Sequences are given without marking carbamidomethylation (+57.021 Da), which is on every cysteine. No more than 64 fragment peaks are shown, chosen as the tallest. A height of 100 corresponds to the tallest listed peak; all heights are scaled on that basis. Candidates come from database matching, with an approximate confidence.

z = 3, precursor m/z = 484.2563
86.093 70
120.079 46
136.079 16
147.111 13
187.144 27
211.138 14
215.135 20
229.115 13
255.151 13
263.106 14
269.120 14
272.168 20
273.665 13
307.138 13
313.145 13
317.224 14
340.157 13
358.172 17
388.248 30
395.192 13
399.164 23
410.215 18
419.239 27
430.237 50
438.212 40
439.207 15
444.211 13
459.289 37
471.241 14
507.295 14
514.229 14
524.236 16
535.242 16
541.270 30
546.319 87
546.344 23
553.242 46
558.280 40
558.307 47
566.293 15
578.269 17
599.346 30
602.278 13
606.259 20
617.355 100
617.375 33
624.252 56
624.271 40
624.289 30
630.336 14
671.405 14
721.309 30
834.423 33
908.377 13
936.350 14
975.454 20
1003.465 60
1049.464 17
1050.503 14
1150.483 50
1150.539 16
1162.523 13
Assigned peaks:
imm(L/I) 86.093
y1+ 147.111
y6++ 273.665
y3+ 317.224
y4+ 388.248
PWD internal 399.164
PGPW internal 438.212
y5+ 459.289
y6+ 546.319
y7-H2O+ 599.346
b6-H2O+ 606.259
y7+ 617.355
b6+ 624.271
b7+ 721.309
b8+ 834.423
Top hit: APGPWDPLASAAGLK (high)
PTMs: none
Monoisotopic mass: 1449.7616 Da
Precursor mass error: -10.0 ppm
Explained intensity: 35%
Organism: Homo sapiens

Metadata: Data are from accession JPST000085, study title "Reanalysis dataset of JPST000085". Sample source (organism): Homo sapiens. Recorded for this sample: strain: 585A1 induced pluripotent stem cell line; material: cells. Proteins were proteolysed with trypsin. Instrument = TripleTOF 5600.